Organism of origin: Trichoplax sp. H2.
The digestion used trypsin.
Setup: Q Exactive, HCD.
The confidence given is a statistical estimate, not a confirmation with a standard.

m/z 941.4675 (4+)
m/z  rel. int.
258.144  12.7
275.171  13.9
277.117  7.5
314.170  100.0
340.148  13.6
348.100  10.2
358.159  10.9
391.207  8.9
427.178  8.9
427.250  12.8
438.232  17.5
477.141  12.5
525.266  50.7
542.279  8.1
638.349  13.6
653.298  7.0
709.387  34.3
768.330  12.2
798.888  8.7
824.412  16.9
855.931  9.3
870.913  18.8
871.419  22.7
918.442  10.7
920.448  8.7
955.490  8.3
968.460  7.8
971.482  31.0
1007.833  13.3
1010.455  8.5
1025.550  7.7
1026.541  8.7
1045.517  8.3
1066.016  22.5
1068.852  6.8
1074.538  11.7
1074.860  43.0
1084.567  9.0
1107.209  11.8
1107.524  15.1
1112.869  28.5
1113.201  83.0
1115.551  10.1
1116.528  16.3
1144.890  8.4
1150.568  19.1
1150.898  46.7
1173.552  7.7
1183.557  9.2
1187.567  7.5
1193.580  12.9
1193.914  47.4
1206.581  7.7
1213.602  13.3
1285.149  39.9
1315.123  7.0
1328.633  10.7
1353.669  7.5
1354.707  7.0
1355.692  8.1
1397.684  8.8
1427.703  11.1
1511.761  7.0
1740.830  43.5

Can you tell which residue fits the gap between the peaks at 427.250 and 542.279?
Measured gap 115.029 versus residue mass 115.027: a match to aspartate (D).

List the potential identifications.
ALELDSLNNSHPIEVPVGHPSEVDEIFDAISYQK
Estimated confidence: almost certain, 99%
Also possible: none

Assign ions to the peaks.
y2 275.171
y3 438.232
y4 525.266
y5 638.349
y6 709.387
y7 824.412
y8 971.482
y9 1084.567
y10 1213.602
y11 1328.633
y12 1427.703
y15 1740.830
y15++ 870.913
y19++ 1066.016
y20++ 1115.551
y23++ 1285.149
y24++ 1353.669
y27+++ 1007.833
y28+++ 1045.517
y29+++ 1074.538
y30+++ 1112.869
y31+++ 1150.568
y32+++ 1193.580
b3 314.170
b4 427.250
b5 542.279
y2-NH3 258.144
int. ELD-H2O 340.148
int. ELD 358.159
int. PVGH 391.207
y15++ 13C 871.419
y30+++ 13C 1113.201
y31+++ 13C 1150.898
y32+++ 13C 1193.914

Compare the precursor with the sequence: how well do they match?
The theoretical value, m/z 941.4679, yields a relative error of -0.4 ppm.